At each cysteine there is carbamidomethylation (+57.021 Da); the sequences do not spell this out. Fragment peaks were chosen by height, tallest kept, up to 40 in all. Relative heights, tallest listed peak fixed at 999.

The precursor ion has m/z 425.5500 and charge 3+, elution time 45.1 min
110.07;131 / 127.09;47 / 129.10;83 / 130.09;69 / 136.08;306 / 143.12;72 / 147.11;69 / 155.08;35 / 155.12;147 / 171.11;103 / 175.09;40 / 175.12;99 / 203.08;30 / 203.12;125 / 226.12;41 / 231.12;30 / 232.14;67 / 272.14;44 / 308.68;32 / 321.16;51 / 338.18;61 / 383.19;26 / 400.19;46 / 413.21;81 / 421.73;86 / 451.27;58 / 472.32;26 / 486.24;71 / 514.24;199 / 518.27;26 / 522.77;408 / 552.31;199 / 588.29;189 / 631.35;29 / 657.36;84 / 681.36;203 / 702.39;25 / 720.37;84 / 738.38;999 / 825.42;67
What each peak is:
- 175.12: y1 +R
- 232.14: y2 +G
- 308.68: y5 2+ +RVE
- 421.73: y7 2+ +PE
- 522.77: y9 2+ +AM
- 588.29: y10 2+ +M
- 231.12: b2 +VM
- 825.42: y7-NH3
- 413.21: y7-NH3 2+
- 203.12: a2
Best match: VMAMPERVEGR
Reliability: very high
Chemical formula: C52H91N17O16S2 | Matched intensity: 26% | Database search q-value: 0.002 | Precursor neutral mass: 1273.628 Da | Residues whose order the peaks leave open: A3-M4, P5-E6, R7-E9

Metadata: Digest: trypsin. Spectra were recorded on Orbitrap Exploris 480 using HCD fragmentation.